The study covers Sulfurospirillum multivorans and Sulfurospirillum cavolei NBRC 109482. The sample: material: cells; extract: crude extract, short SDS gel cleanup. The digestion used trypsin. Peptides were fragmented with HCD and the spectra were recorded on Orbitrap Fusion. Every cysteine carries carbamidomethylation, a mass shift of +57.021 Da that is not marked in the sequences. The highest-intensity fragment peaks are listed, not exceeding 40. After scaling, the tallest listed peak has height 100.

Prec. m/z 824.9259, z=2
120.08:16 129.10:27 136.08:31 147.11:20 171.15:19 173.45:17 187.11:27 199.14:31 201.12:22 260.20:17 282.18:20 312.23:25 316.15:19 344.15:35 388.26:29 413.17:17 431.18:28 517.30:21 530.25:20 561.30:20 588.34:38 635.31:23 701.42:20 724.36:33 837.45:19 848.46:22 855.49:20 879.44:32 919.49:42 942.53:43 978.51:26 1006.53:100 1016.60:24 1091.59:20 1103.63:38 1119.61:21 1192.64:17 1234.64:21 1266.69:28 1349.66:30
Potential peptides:
#1 VSLDDLSAM(ox)IAEGALK - 0.99
Mods: oxidation on M9 | Elemental formula: C70H121N17O26S | Theoretical neutral mass: 1647.8389 Da | Precursor mass error: -1.0 ppm | Matched intensity: 60% | Source protein: Translation initiation factor IF-2 (infB, A0AA86AJJ8) | Location: 667-682 | Species: Sulfurospirillum multivorans | Observed mass: 1647.837 Da | Order not shown by the fragments: V1-S2, G13-A14
Annotation: y1-H2O = 129.10; y1 = 147.11; b2 = 187.11; SL internal = 201.12; y2 = 260.20; b3-H2O = 282.18; SLD internal = 316.15; LDD internal = 344.15; y4 = 388.26; SLDD internal = 431.18; y5 = 517.30; b5 = 530.25; y6 = 588.34; y7 = 701.42; y8 = 848.46; y9-CH4SO = 855.49; y9 = 919.49; y10-CH4SO = 942.53; y10 = 1006.53; y11 = 1119.61; y12 = 1234.64; y13 = 1349.66